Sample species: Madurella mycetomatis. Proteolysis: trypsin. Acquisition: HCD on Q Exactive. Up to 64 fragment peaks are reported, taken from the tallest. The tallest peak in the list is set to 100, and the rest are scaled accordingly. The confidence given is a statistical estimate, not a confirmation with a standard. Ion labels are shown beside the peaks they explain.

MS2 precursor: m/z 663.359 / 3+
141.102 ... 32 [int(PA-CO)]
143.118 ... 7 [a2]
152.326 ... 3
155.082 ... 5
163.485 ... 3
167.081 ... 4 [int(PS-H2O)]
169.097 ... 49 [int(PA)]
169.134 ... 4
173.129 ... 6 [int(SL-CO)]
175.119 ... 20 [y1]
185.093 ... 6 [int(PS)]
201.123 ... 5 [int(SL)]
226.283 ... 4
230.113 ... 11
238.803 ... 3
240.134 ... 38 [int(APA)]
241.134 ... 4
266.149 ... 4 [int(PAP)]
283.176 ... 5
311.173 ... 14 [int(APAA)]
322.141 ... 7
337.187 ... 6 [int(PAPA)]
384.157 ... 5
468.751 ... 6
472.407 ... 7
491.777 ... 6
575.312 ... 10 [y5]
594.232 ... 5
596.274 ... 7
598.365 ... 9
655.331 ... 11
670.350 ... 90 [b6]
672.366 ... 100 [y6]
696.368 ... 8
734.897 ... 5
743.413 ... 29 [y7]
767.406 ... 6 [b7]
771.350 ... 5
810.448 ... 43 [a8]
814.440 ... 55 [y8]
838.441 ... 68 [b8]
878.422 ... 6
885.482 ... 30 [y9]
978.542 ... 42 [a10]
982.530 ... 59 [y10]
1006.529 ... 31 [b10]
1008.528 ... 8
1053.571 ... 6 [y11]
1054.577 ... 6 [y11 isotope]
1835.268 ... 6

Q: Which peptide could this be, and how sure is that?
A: GIVREDPAPAPAAAPSLAER, probability 0.99

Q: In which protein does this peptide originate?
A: MICOS complex subunit MIC12 (MMYC01_203234, A0A175W6E9), residues 143 to 162.

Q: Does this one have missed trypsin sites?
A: 1 missed: after R4.

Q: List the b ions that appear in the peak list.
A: b6, b7, b8 and b10.

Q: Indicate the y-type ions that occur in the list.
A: y1, y5, y6, y7, y8, y9, y10 and y11.